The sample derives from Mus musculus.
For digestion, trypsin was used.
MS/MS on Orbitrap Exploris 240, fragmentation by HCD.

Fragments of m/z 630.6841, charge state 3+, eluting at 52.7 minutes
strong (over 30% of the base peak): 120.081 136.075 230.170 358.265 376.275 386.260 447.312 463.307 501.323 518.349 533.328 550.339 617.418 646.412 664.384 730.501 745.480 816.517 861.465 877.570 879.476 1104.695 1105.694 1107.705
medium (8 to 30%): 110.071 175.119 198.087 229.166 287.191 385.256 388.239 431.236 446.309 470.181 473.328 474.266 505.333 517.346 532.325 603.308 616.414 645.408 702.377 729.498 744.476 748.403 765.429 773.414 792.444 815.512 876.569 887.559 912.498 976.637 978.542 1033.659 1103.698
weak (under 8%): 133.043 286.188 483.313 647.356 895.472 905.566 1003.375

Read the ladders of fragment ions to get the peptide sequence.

The 3+ precursor ion, m/z 630.6841, has neutral mass 1889.030 Da.

y ions: C-terminus first, starting mass water plus a proton (19.018):
y1 376.275: +357.257 = K(+229.16)
y2 463.307: +87.032 = S
y3 550.339: +87.032 = S
y5 765.429: +215.090 = tentatively N + T, or Q + S, order unknown
y6 912.498: +147.069 = F
Subtract the last y ion from the whole peptide (MH+): 977.54 = a gap that this step does not resolve

The b series is read from the N-terminus and starts from a proton (1.007):
b2 388.239: +387.232 = tentatively A + S, or G + T, after taking off the terminal +229.16, order unknown
b3 501.323: +113.084 = L/I
b4 664.384: +163.061 = Y
b5 792.444: +128.060 = Q
b6 879.476: +87.032 = S
b7 978.542: +99.066 = V

Combined: [gap 387.232]LYQSVF[gap 215.090]SSK(tmt). These steps give only the mass of each gap. Read L as L or I.

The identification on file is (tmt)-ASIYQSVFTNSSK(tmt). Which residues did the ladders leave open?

387.232: (tmt)-AS, 387.232 by calculation
215.090: TN, 215.091 by calculation
Calculated mass 1889.030 Da; observed 1889.030 Da.

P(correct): 99%
Explained peaks: 376.275 = y1 +K(tmt); 463.307 = y2 +S; 550.339 = y3 +S; 765.429 = y5 +TN; 912.498 = y6 +F; 388.239 = b2 +(tmt)-AS; 501.323 = b3 +I; 664.384 = b4 +Y; 792.444 = b5 +Q; 879.476 = b6 +S; 978.542 = b7 +V; 358.265 = y1-H2O; 532.325 = y3-H2O; 647.356 = y4-NH3; 748.403 = y5-NH3; 895.472 = y6-NH3; 483.313 = b3-H2O; 861.465 = b6-H2O; 473.328 = a3; 120.081 = immonium F; 136.075 = immonium Y; 230.170 = whole tag